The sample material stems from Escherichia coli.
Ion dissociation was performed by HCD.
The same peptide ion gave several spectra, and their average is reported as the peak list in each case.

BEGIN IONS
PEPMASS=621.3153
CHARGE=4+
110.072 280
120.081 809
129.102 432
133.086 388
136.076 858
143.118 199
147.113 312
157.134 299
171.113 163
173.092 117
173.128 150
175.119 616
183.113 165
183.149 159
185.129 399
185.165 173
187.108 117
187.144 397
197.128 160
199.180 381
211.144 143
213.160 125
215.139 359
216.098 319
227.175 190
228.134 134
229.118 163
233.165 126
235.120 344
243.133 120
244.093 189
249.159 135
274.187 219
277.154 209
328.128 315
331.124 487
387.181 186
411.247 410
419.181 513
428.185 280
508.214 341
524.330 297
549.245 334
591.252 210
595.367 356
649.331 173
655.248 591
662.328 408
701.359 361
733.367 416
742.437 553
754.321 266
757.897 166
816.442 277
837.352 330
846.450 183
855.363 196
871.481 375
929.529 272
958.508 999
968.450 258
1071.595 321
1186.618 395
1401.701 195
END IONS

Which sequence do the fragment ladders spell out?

The uncharged mass of the precursor at m/z 621.3153 (4+) is 2481.232 Da.

y-ion series, C-terminus onward, starting at 19.018 (water plus a proton):
y1 175.119: +156.101 = R
y2 274.187: +99.068 = V
y3 411.247: +137.060 = H
y4 524.330: +113.083 = L/I
y5 595.367: +71.037 = A
y6 742.437: +147.070 = F
y7 871.481: +129.044 = E
y8 958.508: +87.027 = S
y9 1071.595: +113.087 = L/I
y10 1186.618: +115.023 = D
y12 1401.701: +215.083 = tentatively N + T, or Q + S, order unknown
From the last y ion to the intact peptide (MH+): 1080.54 = residues not identified by this step

b ladder as read from the N-terminus, with a proton (1.007) as the base:
b2 235.120: +234.113 = tentatively A + Y, or F + S, or H + P, order unknown
b ion 508.214: +273.094 = tentatively S + W, order unknown
b ion 655.248: +147.034 = M(+15.99)
b ion 754.321: +99.073 = V
b ion 855.363: +101.042 = T
b ion 968.450: +113.087 = L/I

Joining the ladders at b 968.450 and y 1401.701: 113.10 = L/I

Combined: {234.113}{273.094}M(ox)VTLL{215.083}DLSEFALHVR. These steps give only the mass of each gap. L = Leu or Ile.

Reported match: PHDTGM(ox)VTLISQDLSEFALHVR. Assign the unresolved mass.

234.113: PH, 234.112 by calculation
273.094: DTG, 273.096 by calculation
215.083: SQ, 215.091 by calculation
The whole peptide comes to 2481.232 Da, against 2481.232 measured.

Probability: 0.99
Peak identities:
  110.072 imm. H
  120.081 imm. F
  157.134 AL-28 internal
  175.119 y1
  185.129 AL internal
  187.144 TL-28 internal
  197.128 TL-18 internal
  199.180 LI-28 internal
  215.139 TL internal
  216.098 SQ internal
  227.175 LI internal
  229.118 DL internal
  235.120 b2
  244.093 QD internal
  274.187 y2
  328.128 b6^2
  331.124 SQD internal
  411.247 y3
  419.181 b8-18^2
  428.185 b8^2
  508.214 b5
  524.330 y4
  591.252 b6-64
  595.367 y5
  649.331 y11-17^2
  655.248 b6
  701.359 y12^2
  742.437 y6
  754.321 b7
  757.897 y13^2
  837.352 b8-18
  855.363 b8
  871.481 y7
  958.508 y8
  968.450 b9
  1071.595 y9
  1186.618 y10
  1401.701 y12